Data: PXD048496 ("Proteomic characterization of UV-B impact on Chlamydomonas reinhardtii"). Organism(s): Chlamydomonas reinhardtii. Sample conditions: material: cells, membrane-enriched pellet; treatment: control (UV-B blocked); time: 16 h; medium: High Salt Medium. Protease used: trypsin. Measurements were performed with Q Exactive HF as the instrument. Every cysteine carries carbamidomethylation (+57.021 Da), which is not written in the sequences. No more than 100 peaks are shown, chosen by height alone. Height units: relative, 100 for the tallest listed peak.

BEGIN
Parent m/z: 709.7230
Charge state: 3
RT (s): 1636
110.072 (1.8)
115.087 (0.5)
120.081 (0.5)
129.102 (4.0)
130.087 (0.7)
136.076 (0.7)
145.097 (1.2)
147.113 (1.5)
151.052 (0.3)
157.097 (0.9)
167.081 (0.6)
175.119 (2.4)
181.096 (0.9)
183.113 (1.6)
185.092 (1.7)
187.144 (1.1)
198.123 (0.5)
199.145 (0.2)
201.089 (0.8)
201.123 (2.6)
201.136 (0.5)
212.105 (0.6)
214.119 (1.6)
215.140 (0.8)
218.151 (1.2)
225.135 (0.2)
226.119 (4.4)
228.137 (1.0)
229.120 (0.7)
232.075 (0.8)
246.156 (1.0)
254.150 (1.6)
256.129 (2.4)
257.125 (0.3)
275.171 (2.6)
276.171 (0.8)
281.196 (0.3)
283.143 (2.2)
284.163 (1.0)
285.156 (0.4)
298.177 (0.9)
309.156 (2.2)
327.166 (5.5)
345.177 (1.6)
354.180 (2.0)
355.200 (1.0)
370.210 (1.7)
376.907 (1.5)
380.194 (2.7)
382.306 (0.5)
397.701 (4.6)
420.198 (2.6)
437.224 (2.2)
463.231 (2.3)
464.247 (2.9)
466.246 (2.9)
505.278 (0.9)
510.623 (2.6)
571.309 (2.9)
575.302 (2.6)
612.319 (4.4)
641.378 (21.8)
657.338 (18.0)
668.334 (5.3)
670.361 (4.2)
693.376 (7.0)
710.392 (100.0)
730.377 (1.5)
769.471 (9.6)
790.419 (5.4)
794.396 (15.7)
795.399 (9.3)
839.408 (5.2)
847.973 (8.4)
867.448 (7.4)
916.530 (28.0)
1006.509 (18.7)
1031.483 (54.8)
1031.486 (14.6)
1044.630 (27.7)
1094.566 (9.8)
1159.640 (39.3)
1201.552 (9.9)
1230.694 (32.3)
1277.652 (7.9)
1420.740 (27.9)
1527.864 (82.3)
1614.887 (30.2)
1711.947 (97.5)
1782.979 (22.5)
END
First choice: ATATAPSPSLADKFKPNAIAR (99%)
Elemental formula: C94H155N27O29; Calculated monoisotopic mass: 2126.1484 Da; Backbone bonds with an ion: 12 of 20; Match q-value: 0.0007; Protein match: Protochlorophyllide reductase, chloroplastic (PORA, Q39617); Protein positions: 58-78; Species: Chlamydomonas reinhardtii; Measured neutral mass: 2126.147 Da; Stretches of unproven order: A1-T4, P8-L10, P16-I19
Matched peaks:
mz,ion
120.081,immonium F
145.097,a(2)
157.097,int. PS-CO
167.081,int. PS-H2O
175.119,y(1)
183.113,int. SL-H2O
185.092,int. PS
201.123,int. SL
212.105,int. PN
226.119,b(3)-H2O
246.156,y(2)
256.129,int. APS
276.171,int. KF
298.177,int. PSL
327.166,b(4)-H2O
345.177,b(4)
370.210,int. NAIA
641.378,y(6)
769.471,y(7)
847.973,y(16)-NH3++
916.530,y(8)
1044.630,y(9)
1159.640,y(10)
1230.694,y(11)
1527.864,y(14)
1614.887,y(15)
1711.947,y(16)
1782.979,y(17)